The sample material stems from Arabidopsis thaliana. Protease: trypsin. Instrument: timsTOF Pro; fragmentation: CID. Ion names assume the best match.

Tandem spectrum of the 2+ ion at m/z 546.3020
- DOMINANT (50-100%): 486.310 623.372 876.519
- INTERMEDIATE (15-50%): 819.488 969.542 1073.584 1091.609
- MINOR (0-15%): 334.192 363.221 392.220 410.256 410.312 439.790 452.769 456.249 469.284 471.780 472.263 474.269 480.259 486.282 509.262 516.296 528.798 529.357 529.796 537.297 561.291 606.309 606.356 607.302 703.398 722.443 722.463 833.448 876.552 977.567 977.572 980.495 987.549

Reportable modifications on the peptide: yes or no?
No modification to report.

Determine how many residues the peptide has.
10 residues in total.

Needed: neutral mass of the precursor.
The calculation (m/z − 1.00728) × 2 returns 1090.589 Da.

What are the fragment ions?
486.310 is y4, 623.372 is y5 +H, 722.443 is y6 +V, 410.256 is y7++ +P, 876.519 is y8 +G, 977.567 is y9 +T, 606.309 is b6, 469.284 is y4-NH3, 1091.609 is precursor, 334.192 is int(PVH)

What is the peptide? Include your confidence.
NTGPVHPLTR
ID confidence: 99%

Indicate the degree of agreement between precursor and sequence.
From the calculated m/z, 546.3014, an error of +1.0 ppm follows.

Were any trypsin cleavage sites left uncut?
It has none.